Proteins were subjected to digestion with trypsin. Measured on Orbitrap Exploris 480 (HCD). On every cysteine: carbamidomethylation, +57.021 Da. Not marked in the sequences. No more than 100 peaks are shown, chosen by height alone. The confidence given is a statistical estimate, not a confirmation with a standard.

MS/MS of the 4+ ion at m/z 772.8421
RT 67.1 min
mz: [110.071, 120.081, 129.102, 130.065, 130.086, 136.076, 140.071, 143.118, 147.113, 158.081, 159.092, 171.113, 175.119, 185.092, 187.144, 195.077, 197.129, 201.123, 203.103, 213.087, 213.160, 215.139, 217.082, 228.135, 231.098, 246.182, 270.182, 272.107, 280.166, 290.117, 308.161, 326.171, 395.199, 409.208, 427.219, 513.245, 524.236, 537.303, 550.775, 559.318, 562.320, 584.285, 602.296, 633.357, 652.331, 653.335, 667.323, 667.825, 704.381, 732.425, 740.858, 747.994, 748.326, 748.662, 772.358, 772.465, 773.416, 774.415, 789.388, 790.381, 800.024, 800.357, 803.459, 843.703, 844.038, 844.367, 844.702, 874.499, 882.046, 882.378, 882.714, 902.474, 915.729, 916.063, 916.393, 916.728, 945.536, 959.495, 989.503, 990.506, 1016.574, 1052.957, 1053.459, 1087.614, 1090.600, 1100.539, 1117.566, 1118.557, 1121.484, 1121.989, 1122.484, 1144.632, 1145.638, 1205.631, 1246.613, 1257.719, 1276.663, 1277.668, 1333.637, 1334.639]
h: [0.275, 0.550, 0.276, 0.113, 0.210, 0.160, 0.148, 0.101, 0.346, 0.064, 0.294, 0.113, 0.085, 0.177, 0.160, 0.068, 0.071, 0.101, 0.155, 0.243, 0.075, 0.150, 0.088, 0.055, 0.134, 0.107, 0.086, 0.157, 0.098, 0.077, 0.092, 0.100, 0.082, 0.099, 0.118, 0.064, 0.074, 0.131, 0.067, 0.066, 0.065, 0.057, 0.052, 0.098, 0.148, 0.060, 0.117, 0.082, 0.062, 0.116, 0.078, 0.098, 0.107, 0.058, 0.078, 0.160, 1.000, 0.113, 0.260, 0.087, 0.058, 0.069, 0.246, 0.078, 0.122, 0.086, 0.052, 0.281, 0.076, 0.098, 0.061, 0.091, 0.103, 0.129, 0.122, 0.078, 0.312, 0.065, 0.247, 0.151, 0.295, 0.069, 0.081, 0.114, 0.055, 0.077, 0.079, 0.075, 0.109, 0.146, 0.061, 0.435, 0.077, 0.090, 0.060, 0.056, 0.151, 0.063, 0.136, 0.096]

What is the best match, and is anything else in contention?
ETLTDMGVHYDCWFSEQSLHDSGFVK, near certain, 99%

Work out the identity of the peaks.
[(120.08, "imm. F"), (147.11, "y1"), (159.09, "imm. W"), (129.10, "y1-H2O"), (110.07, "imm. H"), (789.39, "y7"), (989.50, "y9"), (213.09, "b2-H2O"), (130.09, "y1-NH3"), (136.08, "imm. Y"), (187.14, "int(TL-CO)"), (203.10, "a2"), (990.51, "y9 isotope"), (215.14, "int(TL)"), (652.33, "y6"), (1121.99, "y18(2+) isotope"), (1333.64, "y12"), (231.10, "b2"), (537.30, "y5"), (916.06, "y23(3+) isotope"), (916.39, "y23(3+) 2nd isotope"), (844.04, "y21(3+) isotope"), (427.22, "b4-H2O"), (667.32, "y12(2+)"), (1121.48, "y18(2+)"), (748.33, "y18(3+) isotope"), (246.18, "y2"), (915.73, "y23(3+)"), (201.12, "int(SL)"), (326.17, "b3-H2O"), (747.99, "y18(3+)"), (882.38, "y22(3+) isotope"), (1334.64, "y12 isotope"), (902.47, "y8"), (217.08, "int(TD)"), (844.37, "y21(3+) 2nd isotope"), (395.20, "y7(2+)"), (667.83, "y12(2+) isotope"), (1053.46, "y17(2+) isotope"), (1117.57, "y10"), (843.70, "y21(3+)"), (916.73, "y23(3+) 3rd isotope"), (740.86, "y13(2+)"), (1100.54, "y10-NH3"), (882.05, "y22(3+)"), (197.13, "y3(2+)"), (1052.96, "y17(2+)"), (800.36, "y20(3+) isotope"), (550.78, "y10-NH3(2+)"), (1122.48, "y18(2+) 2nd isotope"), (882.71, "y22(3+) 2nd isotope"), (1246.61, "y11"), (653.34, "y6 isotope"), (748.66, "y18(3+) 2nd isotope"), (800.02, "y20(3+)"), (844.70, "y21(3+) 3rd isotope")]

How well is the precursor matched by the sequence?
Expected m/z 772.8417; deviation +0.5 ppm.